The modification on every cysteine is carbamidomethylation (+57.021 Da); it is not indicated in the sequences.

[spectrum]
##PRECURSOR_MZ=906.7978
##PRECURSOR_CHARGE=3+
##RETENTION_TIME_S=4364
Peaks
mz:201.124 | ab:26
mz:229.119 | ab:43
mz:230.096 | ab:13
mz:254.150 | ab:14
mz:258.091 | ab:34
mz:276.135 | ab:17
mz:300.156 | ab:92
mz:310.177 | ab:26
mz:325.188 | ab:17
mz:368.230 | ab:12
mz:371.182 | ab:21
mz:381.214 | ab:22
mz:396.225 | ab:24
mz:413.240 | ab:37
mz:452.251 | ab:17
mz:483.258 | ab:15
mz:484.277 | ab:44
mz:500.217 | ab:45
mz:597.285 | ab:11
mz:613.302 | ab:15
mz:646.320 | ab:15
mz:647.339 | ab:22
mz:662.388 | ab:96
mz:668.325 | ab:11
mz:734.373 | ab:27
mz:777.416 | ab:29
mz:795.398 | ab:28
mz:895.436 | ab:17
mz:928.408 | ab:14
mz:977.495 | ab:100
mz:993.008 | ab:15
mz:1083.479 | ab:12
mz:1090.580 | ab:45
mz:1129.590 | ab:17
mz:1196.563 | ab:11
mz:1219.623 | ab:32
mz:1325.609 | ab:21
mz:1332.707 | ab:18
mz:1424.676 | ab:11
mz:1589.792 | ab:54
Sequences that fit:
1. DLALAYSPGVAAPCLEIAEDPLAAYK (very strong, 99%)
Formula: C123H192N28O39S; Theoretical neutral mass: 2717.3622 Da; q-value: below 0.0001; Species: Photorhabdus laumondii; Observed mass: 2717.372 Da; Order not shown by the fragments: D1-L2, P8-A12, P13-C14, A18-E19, P21-L22, Y25-K26
Labelled peaks:
977.495  y9
662.388  y6
300.156  b3
1589.792  y14
500.217  int(PCLE)
1090.580  y10
484.277  b5
229.119  b2
413.240  b4
258.091  int(PC)
1219.623  y11
777.416  y7
795.398  y14²⁺
734.373  b7
310.177  y2
201.124  a2
396.225  int(PGVAA)
647.339  b6
381.214  y3
1332.707  y12
325.188  int(PGVA)
452.251  y4
1129.590  b12
993.008  y19²⁺
613.302  int(PCLEI)
254.150  int(PGV)
230.096  int(PC-CO)
Apparently also in the isolation window: FGALVELNCETDFVAK, charge 2, m/z 906.95; its peaks: b3 276.135, y9 1083.479, y10 1196.563, y11 1325.609, y12 1424.676

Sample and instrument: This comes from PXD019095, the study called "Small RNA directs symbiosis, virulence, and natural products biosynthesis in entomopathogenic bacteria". Sample: Photorhabdus laumondii. The peptides result from digestion with trypsin. The instrument was Q Exactive.